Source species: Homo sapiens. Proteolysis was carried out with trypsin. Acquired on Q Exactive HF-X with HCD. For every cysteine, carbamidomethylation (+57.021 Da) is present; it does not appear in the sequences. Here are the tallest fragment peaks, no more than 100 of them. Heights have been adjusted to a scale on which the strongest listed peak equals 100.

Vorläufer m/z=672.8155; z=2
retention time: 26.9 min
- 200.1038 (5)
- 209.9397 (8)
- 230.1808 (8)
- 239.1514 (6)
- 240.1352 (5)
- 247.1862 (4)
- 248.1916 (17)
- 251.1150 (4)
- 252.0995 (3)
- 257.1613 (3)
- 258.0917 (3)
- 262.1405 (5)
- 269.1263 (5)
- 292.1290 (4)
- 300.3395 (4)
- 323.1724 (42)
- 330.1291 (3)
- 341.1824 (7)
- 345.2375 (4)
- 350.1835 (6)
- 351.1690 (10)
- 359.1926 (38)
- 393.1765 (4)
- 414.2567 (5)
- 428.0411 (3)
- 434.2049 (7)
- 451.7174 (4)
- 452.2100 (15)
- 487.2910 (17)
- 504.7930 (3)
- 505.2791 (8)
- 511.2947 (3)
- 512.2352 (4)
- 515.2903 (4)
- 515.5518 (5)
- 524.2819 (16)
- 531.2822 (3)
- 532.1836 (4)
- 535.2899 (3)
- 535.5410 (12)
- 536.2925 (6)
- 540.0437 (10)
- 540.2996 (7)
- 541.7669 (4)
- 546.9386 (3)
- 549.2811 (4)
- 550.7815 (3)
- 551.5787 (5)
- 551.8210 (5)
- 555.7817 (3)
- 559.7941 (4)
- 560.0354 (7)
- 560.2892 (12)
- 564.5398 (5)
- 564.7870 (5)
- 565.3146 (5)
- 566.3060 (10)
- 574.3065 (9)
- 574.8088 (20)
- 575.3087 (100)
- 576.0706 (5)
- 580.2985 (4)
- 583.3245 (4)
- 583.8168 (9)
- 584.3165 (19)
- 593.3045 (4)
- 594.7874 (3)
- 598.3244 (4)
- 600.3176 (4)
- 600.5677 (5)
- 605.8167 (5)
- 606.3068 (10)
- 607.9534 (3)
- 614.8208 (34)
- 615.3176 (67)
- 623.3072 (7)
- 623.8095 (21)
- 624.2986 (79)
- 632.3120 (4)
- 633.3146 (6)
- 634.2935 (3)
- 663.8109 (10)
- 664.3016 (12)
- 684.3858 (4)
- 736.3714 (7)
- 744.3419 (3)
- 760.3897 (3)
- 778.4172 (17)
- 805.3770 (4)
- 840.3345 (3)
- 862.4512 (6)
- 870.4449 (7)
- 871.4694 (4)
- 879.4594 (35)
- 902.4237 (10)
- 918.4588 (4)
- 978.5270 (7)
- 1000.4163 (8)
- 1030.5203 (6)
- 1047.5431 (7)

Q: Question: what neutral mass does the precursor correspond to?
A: The neutral mass is 1343.616 Da, from (m/z − 1.00728) × 2.

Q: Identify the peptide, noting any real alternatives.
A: QAS(+79.97)VTYQKPDK
Estimated confidence: very strong, 99%

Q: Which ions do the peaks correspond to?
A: 200.10: b2+; 262.14: y2+; 269.13: b3-H3PO4+; 341.18: y3-H2O+; 359.19: y3+; 393.18: int. TYQ; 487.29: y4+; 524.28: y9-H3PO4++; 559.79: y10-H3PO4++; 598.32: y5-NH3+; 632.31: b6-H3PO4+; 663.81: parent-H2O++; 664.30: parent-NH3++; 778.42: y6+; 840.33: b7-H2O+; 879.46: y7+; 978.53: y8+; 1047.54: y9-H3PO4+

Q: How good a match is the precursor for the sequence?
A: theoretical_mz=672.8134; error=+3.1 ppm.

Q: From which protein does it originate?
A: Syndecan-3 (SDC3, O75056), residues 426 to 436.

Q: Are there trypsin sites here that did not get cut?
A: Zero.